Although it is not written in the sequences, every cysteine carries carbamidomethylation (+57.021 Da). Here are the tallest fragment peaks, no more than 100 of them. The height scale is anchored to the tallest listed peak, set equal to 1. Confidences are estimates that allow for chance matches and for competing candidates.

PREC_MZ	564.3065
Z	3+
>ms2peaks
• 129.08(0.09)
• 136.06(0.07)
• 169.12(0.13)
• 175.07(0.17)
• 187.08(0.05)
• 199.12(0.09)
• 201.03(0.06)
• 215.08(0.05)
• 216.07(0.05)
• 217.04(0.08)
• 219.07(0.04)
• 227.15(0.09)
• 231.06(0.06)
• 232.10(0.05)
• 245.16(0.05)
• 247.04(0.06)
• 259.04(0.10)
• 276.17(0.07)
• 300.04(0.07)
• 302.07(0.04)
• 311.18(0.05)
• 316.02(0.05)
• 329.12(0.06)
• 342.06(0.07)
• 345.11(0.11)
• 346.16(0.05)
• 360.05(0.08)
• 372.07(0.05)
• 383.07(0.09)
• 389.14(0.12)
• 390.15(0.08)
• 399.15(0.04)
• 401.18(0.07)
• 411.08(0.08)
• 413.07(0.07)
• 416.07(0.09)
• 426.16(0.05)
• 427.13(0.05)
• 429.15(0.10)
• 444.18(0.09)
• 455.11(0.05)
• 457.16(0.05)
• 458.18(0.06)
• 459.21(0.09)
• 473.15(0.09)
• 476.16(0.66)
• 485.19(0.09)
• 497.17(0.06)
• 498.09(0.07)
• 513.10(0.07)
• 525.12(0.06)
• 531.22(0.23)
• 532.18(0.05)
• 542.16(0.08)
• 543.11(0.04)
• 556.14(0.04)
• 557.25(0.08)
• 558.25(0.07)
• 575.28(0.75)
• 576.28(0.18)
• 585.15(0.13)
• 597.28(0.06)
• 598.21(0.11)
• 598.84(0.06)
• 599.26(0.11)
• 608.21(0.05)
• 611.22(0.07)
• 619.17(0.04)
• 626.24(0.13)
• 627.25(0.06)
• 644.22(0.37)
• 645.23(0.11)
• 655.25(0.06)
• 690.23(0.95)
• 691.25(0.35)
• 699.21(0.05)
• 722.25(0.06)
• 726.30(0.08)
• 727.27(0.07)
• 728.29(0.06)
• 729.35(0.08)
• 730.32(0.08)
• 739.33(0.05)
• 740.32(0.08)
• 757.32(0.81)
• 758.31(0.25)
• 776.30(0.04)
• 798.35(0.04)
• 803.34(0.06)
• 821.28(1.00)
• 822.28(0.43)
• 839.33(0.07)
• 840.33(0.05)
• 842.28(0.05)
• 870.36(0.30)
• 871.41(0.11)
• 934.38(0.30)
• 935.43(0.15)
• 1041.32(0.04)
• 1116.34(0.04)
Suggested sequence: SKEADLILMDVSLTR [confident]
Modified residues: none
Chemical formula: C72H127N19O25S
Monoisotopic mass: 1689.8971 Da
Error: +0.3 ppm
Protein's organism: Trichodesmium erythraeum
Measured neutral mass: 1689.898 Da
Stretches of unproven order: S1-K2
Peak annotations:
175.07  y1
276.17  y2
389.14  y3
476.16  y4
575.28  y5
690.23  y6
821.28  y7
411.08  y7(2+)
934.38  y8
216.07  b2
345.11  b3
416.07  b4
531.22  b5
644.22  b6
757.32  b7
870.36  b8
608.21  b11(2+)
259.04  y2-NH3
458.18  y4-H2O
557.25  y5-H2O
803.34  y7-H2O
513.10  b5-H2O
626.24  b6-H2O
739.33  b7-H2O
532.18  b5+i
576.28  y5+i
645.23  b6+i
691.25  y6+i
758.31  b7+i
822.28  y7+i
871.41  b8+i
935.43  y8+i

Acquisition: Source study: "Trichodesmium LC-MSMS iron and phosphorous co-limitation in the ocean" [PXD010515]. The biological source of the sample is Trichodesmium erythraeum IMS101. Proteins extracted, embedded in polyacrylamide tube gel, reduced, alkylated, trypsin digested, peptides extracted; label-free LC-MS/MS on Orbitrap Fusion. The sample: strain: IMS101. Digestion enzyme: trypsin. Measurements were performed with Orbitrap Fusion as the instrument. Expect fragment mass errors of up to 0.5 m/z.